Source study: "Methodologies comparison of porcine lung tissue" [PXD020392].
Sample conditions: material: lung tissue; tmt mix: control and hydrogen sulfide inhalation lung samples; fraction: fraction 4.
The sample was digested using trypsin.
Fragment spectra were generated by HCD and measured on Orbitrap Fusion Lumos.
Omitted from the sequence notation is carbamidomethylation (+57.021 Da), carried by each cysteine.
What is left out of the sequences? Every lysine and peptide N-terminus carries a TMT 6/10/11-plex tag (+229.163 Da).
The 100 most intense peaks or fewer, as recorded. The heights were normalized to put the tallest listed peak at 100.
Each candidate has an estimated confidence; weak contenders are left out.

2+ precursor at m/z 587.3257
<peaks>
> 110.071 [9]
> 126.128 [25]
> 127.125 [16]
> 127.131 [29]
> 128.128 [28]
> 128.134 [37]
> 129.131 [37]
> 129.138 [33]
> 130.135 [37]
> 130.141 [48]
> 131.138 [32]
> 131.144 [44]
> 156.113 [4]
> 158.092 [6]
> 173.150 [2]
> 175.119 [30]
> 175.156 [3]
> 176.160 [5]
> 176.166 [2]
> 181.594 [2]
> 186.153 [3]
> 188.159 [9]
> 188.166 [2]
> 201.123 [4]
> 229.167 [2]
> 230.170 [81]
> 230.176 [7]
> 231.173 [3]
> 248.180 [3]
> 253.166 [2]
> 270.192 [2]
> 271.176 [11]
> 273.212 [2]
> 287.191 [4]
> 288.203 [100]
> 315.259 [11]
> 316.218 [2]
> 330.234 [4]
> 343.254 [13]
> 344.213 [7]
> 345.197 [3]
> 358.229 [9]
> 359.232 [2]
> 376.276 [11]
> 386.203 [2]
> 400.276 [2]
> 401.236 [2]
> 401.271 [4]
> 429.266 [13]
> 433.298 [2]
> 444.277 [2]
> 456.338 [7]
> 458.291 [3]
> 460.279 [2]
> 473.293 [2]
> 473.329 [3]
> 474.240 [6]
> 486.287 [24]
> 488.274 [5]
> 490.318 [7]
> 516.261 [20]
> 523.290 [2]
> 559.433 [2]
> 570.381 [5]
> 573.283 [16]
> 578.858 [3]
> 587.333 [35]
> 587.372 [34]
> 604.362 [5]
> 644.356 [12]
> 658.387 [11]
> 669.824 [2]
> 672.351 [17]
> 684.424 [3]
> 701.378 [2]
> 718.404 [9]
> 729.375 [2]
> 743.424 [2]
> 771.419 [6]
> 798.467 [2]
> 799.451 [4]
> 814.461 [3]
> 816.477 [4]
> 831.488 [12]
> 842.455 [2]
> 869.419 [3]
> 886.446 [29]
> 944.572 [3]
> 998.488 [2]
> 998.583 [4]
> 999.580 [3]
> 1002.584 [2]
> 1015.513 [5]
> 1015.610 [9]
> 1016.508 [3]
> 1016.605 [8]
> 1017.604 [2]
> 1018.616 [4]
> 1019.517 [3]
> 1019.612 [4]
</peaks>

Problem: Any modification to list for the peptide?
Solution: No.

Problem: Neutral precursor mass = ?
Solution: A neutral mass of 1172.637 Da follows from (m/z − 1.00728) × 2.

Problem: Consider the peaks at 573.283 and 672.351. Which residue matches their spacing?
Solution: The match is valine (V): gap 99.068, residue mass 99.068.

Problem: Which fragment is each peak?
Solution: 175.119 is y1 +R, 288.203 is y2 +I, 658.387 is y6, 344.213 is b1 +N, 401.236 is b2 +G, 516.261 is b3 +D, 573.283 is b4 +G, 672.351 is b5 +V, 771.419 is b6 +V, 886.446 is b7 +D, 158.092 is y1-NH3, 270.192 is y2-H2O, 271.176 is y2-NH3, 386.203 is y3-NH3, 869.419 is b7-NH3, 316.218 is a1, 644.356 is a5, 743.424 is a6, 230.170 is tag ion, 126.128 is reporter, 127.125 is reporter, 127.131 is reporter, 128.128 is reporter, 128.134 is reporter, 129.131 is reporter, 129.138 is reporter, 130.135 is reporter, 130.141 is reporter, 131.138 is reporter, 131.144 is reporter, 231.173 is tag ion iso1

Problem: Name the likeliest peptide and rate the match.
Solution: NGDGVVDIR
Estimated probability: 0.99

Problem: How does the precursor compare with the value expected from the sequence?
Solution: Compared with the calculated m/z (587.3249), the error amounts to +1.4 ppm.